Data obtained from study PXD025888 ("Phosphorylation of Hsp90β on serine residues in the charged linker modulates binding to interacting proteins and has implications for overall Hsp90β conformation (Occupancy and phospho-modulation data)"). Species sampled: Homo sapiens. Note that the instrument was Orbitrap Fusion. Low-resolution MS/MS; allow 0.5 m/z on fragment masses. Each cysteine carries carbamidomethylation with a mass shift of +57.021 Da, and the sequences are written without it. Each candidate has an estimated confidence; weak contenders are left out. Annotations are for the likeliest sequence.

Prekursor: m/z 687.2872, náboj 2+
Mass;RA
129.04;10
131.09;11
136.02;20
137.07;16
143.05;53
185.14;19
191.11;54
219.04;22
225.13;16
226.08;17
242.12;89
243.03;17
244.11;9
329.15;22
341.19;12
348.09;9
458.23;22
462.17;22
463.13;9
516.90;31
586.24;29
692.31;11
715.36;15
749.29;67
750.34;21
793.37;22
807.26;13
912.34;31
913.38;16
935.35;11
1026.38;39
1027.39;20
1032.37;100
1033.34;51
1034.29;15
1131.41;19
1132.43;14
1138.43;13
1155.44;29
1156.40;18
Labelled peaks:
242.12  y2+
749.29  y6+
191.11  a2+
1026.38  y8+
912.34  y7+
1155.44  y9+
586.24  y5+
462.17  b4+
458.23  y4+
329.15  y3+
219.04  b2+
750.34  y6+ iso1
136.02  Y immonium
185.14  y1+
1156.40  y9+ iso1
225.13  y2-NH3+
913.38  y7+ iso1
1132.43  b9+
1138.43  y9-NH3+
348.09  b3+
463.13  b4+ iso1
What it could be:
- SMENYYQESGR(+10.01) [99%]
Modifications: a heavy SILAC label on R11
Formula: C50[13C]6H82N12[15N]4O22S
Calculated monoisotopic mass: 1372.5593 Da
Bond coverage: 9 of 10
Precursor neutral mass: 1372.560 Da
Stretches of unproven order: S1-M2